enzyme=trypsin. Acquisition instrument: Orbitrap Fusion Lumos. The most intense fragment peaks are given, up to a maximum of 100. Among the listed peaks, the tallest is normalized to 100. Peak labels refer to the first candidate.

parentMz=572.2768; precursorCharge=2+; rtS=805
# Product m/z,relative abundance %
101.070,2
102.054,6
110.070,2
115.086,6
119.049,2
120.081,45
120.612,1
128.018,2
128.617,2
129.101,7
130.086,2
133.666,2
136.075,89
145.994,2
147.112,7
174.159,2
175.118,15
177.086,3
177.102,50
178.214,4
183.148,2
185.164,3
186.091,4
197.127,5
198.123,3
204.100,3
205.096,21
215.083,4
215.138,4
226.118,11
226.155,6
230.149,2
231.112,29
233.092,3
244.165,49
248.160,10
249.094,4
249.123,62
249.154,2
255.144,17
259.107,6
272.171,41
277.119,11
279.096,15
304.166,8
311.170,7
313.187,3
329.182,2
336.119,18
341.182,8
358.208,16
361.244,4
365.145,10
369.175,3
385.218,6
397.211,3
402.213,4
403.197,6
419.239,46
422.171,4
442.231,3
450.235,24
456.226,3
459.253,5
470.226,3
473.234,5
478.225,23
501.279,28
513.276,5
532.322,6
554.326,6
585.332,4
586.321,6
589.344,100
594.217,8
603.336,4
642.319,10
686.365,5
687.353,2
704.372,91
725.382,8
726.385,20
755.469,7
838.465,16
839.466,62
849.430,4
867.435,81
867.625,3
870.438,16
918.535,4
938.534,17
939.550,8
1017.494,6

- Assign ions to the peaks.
  175.12 y1; 272.17 y2; 419.24 y3; 532.32 y4; 589.34 y5; 704.37 y6; 867.44 y7; 277.12 b2; 255.14 y2-NH3; 402.21 y3-NH3; 686.37 y6-H2O; 849.43 y7-H2O; 259.11 b2-H2O; 422.17 b3-H2O; 594.22 b5-H2O; 102.05 a1; 249.12 a2; 279.10 YD internal; 336.12 YDG internal; 120.08 immonium F; 136.08 immonium Y

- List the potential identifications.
  EFYDGLFPR, 99%

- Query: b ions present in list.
  b2.